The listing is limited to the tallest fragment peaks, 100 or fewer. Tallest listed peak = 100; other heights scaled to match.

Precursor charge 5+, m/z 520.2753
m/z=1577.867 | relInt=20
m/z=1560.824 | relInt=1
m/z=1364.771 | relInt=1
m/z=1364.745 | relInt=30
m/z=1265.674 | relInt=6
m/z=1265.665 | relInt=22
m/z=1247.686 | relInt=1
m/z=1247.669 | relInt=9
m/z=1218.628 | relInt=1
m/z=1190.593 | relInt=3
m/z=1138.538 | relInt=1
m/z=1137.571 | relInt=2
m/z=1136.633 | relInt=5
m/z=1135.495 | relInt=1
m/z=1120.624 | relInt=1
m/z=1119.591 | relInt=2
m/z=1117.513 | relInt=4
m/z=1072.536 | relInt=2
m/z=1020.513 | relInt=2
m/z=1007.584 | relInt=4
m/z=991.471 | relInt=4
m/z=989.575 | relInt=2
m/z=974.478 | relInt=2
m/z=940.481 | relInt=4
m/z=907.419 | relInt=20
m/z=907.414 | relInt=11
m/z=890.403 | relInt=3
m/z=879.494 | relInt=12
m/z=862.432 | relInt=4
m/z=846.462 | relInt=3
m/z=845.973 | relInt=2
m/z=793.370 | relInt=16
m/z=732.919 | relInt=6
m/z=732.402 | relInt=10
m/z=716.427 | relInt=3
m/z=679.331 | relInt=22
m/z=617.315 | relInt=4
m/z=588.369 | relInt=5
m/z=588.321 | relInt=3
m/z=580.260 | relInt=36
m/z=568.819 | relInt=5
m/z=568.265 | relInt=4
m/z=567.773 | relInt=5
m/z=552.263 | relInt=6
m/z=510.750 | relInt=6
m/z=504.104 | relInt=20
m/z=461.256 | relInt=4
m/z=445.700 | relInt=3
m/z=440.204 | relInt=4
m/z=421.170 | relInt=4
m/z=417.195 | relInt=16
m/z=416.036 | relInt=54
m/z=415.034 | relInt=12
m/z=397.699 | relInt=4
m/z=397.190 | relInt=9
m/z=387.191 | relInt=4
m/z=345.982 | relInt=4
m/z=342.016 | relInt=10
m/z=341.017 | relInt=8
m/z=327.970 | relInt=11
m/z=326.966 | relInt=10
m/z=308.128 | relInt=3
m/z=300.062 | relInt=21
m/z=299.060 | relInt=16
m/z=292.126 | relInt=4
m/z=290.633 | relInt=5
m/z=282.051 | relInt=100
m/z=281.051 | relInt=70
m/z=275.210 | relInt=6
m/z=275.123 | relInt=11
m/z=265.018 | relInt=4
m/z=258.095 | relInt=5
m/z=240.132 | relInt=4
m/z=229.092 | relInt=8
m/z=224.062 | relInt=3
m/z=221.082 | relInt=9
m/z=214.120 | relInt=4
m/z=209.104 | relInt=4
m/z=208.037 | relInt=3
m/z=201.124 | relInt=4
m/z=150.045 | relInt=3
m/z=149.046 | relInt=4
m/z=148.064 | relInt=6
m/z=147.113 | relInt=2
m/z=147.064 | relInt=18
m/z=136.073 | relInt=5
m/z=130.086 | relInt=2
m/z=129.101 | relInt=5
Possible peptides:
#1 HHAAYVNNLNVVEEKYQEALKK [99%]
Molecular formula: C116H181N33O35 | Intensity explained: 37%
Fragment matches: 147.113 y1 | 275.210 y2 | 588.369 y5 | 716.427 y6 | 879.494 y7 | 1007.584 y8 | 1136.633 y9 | 568.819 y9++ | 1265.674 y10 | 1364.745 y11 | 732.402 y12++ | 1577.867 y13 | 845.973 y14++ | 275.123 b2 | 417.195 b4 | 209.104 b4++ | 580.260 b5 | 290.633 b5++ | 679.331 b6 | 793.370 b7 | 397.190 b7++ | 907.419 b8 | 1020.513 b9 | 510.750 b9++ | 567.773 b10++ | 617.315 b11++ | 129.101 y1-H2O | 130.086 y1-NH3 | 989.575 y8-H2O | 1119.591 y9-NH3 | 1247.669 y10-H2O | 1560.824 y13-NH3 | 890.403 b8-NH3 | 445.700 b8-NH3++ | 1117.513 b10-NH3 | 421.170 YQE internal | 136.073 imm. Y

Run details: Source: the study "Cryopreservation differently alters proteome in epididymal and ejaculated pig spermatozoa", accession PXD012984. The specimen is from Sus scrofa domesticus. Sperm pellets extracted in urea/thiourea/CHAPS buffer, cleaned by 1D SDS-PAGE, in-gel trypsin digestion; nanoLC C18 180 min gradient on TripleTOF 5600, data-dependent acquisition for the spectral library and SWATH for quantification. Conditions of this sample: material: spermatozoa. Enzyme: trypsin. Data were collected on TripleTOF 5600.